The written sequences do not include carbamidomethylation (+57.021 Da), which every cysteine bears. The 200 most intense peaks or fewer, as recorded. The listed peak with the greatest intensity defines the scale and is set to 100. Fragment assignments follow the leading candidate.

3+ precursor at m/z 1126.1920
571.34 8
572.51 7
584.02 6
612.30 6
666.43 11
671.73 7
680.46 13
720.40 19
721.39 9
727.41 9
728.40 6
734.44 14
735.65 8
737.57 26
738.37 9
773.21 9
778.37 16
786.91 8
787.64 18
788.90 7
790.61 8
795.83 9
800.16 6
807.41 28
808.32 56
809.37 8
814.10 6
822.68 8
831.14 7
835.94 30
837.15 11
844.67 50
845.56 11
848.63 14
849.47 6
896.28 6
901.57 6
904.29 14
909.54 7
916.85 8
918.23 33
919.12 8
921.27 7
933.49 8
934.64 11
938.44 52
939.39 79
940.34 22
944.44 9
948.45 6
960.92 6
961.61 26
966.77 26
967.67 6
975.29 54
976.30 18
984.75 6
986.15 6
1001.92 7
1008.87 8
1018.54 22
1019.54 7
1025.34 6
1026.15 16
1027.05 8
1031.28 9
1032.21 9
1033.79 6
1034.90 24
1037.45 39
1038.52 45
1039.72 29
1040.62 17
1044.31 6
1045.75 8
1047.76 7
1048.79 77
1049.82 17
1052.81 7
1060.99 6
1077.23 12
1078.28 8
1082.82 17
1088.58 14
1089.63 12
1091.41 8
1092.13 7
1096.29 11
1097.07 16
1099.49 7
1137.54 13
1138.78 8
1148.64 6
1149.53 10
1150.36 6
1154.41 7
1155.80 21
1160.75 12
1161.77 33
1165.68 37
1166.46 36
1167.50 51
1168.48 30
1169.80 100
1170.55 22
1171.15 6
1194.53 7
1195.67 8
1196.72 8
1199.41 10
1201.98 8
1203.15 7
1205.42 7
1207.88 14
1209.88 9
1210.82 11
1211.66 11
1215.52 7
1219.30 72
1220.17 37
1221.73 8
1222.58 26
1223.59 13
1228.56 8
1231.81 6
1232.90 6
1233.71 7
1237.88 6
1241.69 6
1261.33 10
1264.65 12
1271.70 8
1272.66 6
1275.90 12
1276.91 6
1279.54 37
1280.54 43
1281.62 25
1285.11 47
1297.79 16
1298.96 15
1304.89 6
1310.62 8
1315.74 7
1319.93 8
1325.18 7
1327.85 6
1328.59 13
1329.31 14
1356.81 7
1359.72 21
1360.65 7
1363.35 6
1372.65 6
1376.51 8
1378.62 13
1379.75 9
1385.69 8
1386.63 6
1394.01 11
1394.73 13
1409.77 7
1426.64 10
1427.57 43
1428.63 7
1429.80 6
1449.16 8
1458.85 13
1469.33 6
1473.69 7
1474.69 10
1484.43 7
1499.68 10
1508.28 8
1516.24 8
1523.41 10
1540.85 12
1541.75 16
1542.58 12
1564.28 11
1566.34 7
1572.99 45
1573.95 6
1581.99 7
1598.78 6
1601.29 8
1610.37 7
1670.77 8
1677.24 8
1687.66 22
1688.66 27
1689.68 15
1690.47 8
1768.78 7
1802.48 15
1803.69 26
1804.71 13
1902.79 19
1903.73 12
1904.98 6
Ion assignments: y7 (808.32), y8 +M (939.39), y9 +V (1038.52), y10 +E (1167.50), y11 +L (1280.54), y12 +F (1427.57), y13 +N (1541.75), y16 +VDF (1902.79), b5 (571.34), b6 +Y (734.44), b8 +NL (961.61), b9 +G (1018.54), b10 +F (1165.68), b11 +G (1222.58), b12 +H (1359.72), b12^2 (680.46), b13 +N(deam) (1474.69), b14^2 +V (787.64), b16^2 +DF (918.23), b17^2 +N (975.29), b22^2 (1285.11), b23^2 +S (1328.59), b25^2 +ME (1458.85), b27^2 +NN(deam) (1572.99), y10-H2O (1149.53), b10-NH3 (1148.64), b27-H2O^2 (1564.28), b15-H2O^2 or y14-H2O^2 (835.94), y14^2 or b15^2 (844.67), y7 M+1 (809.37), y8 M+1 (940.34), b9 M+1 (1019.54), y9 M+1 (1039.72), y10-H2O M+1 (1150.36), y10 M+1 (1168.48), b11 M+1 (1223.59), y11 M+1 (1281.62), b12 M+1 (1360.65), y12 M+1 (1428.63), y13 M+1 (1542.58), y16 M+1 (1903.73)
Call: GRFPLYNLGFGHN(deam)VDFNFLEVMSMENN(deam)GR [uncertain, 50%] or GRFPLYNLGFGHN(deam)VDFNFLEVMSMENNGR selected as M+1 [outside chance, 15%] or GRFPLYNLGFGHNVDFN(deam)FLEVMSMENN(deam)GR [outside chance, 15%]
Source protein: Inter-alpha-trypsin inhibitor heavy chain H1 (ITIH1, P19827)
Location: 426-454
Taxon: Homo sapiens

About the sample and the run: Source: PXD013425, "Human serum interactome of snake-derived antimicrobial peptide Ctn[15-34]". The sample is from Homo sapiens. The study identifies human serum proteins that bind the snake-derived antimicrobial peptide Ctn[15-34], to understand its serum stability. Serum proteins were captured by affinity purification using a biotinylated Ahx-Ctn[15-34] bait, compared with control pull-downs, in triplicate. Peptides were produced with trypsin as the protease. Mass spectrometer: LTQ Orbitrap Velos. Fragmentation method: CID. Fragment masses are of low resolution, good to about 0.5 m/z.